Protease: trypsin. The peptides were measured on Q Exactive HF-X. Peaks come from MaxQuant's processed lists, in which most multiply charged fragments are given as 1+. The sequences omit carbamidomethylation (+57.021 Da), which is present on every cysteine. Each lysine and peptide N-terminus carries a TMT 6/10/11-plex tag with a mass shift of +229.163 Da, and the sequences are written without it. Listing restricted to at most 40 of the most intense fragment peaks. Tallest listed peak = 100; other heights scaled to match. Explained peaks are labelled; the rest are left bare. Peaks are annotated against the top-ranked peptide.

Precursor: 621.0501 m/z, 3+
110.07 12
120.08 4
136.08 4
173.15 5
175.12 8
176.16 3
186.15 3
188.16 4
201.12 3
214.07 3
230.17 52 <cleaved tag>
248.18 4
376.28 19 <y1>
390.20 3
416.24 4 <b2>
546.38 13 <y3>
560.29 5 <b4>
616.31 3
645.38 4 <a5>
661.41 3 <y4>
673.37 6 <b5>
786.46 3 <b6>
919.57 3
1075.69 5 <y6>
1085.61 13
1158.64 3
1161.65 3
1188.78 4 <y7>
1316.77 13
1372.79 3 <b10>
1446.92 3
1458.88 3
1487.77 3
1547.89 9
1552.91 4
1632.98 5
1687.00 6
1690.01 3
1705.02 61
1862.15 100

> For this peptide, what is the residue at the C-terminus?
That is lysine (K).

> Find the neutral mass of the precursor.
The neutral mass is 1860.128 Da, from (m/z − 1.00728) × 3.

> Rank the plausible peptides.
1. GESGILGKDGLK [very strong, 99%]

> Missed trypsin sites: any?
1 missed, following K8.

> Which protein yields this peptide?
U4/U6 small nuclear ribonucleoprotein Prp4 (PRPF4, O43172), residues 46 to 57.